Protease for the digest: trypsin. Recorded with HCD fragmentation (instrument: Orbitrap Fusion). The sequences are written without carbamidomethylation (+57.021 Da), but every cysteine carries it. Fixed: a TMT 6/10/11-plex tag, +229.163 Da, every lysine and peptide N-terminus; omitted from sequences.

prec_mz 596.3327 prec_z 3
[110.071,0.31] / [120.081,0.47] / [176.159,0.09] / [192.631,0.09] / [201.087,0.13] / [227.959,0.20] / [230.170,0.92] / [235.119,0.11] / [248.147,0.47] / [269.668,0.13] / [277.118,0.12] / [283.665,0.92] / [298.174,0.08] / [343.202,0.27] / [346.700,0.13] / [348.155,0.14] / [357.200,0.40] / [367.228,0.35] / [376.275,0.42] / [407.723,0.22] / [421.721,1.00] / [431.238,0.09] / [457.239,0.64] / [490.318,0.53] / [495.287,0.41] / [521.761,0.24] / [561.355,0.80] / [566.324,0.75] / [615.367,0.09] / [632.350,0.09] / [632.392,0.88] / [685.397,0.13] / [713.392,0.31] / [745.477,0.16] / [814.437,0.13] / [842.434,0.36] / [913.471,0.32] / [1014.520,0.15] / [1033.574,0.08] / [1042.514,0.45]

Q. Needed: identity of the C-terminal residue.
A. It is lysine (K).

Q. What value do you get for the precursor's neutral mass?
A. The value is 1785.976 Da, the product of (m/z − 1.00728) and 3.

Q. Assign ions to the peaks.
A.
376.275 y1 +K
490.318 y2 +N
561.355 y3 +A
632.392 y4 +A
745.477 y5 +I
367.228 b1 +H
495.287 b2 +Q
248.147 b2^2+
566.324 b3 +A
283.665 b3^2+
713.392 b4 +F
357.200 b4^2+
842.434 b5 +E
421.721 b5^2+
913.471 b6 +A
457.239 b6^2+
1042.514 b7 +E
521.761 b7^2+
615.367 y4-NH3
685.397 a4
814.437 a5
1014.520 a7
201.087 internal EA
277.118 internal FE
348.155 internal AFE
110.071 immonium H
120.081 immonium F
230.170 tag ion

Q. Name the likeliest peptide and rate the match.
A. HQAFEAEIAANK
Estimated probability: 99%